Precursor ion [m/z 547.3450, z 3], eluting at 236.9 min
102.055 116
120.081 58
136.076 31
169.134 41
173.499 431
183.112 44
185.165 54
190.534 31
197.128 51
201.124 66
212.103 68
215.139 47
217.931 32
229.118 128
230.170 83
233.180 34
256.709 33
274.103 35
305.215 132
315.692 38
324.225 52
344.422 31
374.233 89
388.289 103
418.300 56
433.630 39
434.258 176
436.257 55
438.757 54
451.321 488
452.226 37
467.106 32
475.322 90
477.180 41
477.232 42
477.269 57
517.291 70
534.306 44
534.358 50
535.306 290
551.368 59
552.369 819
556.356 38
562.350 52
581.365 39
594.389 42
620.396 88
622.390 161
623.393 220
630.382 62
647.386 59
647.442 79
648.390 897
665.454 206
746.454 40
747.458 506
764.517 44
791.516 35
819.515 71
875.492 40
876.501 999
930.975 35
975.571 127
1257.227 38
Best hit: [TMTpro]-ETLVEVLTK[TMTpro] 99%
Modifications: a TMTpro tag on the N-terminus and a TMTpro tag on K9
Elemental formula: C62[13C]14H132N12[15N]4O22
Monoisotopic mass: 1639.0053 Da
Backbone bonds with an ion: 8 of 8
Taxon: Mus musculus
Precursor neutral mass: 1639.013 Da
Order not shown by the fragments: none
Peak labels: y1 at 451.321 | y2 at 552.369 | y3 at 665.454 | y4 at 764.517 | b1 at 434.258 | b2 at 535.306 | b3 at 648.390 | b4 at 747.458 | b5 at 876.501 | b6 at 975.571 | y2-H2O at 534.358 | y3-H2O at 647.442 | y3-H2O++ at 324.225 | b2-H2O at 517.291 | b3-H2O at 630.382 | a3 at 620.396 | TL-H2O internal at 197.128 | VE-CO internal at 201.124 | TL internal at 215.139 | VE internal at 229.118 | immonium E at 102.055 | cleaved tag at 305.215

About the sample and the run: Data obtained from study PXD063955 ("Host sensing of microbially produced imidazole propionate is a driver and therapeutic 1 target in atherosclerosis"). Taxonomy: Mus musculus. Digestion protease: trypsin. How were the spectra acquired? On Orbitrap Fusion, using HCD.